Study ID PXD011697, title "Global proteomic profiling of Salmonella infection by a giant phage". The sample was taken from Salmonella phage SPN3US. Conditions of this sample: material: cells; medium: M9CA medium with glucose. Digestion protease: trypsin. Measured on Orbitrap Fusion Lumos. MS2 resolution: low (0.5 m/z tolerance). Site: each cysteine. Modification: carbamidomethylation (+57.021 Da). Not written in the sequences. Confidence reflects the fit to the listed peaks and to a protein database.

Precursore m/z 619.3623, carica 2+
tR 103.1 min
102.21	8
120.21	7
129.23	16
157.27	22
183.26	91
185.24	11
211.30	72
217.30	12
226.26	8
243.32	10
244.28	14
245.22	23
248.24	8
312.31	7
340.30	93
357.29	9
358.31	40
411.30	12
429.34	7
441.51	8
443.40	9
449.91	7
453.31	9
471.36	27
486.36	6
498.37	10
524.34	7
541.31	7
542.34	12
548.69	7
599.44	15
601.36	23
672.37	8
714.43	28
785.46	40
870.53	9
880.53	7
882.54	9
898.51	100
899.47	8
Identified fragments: 217.30 [y2 +TP] | 429.34 [y4 +VI] | 542.34 [y5 +I] | 599.44 [y6 +G] | 714.43 [y7 +D] | 785.46 [y8 +A] | 898.51 [y9 +L] | 243.32 [b3 +KGG] | 340.30 [b4 +P] | 453.31 [b5 +L] | 411.30 [y4-H2O] | 226.26 [b3-NH3] | 899.47 [y9+i]
Putative peptide: KGGPLADGIVITP
Estimated confidence: firm
Monoisotopic mass: 1236.7078 Da
Share of listed intensity explained: 43%
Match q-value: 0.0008
Observed mass: 1236.710 Da
Termini: one end was not made by the enzyme
Order not shown by the fragments: K1-G3, V10-I11, T12-P13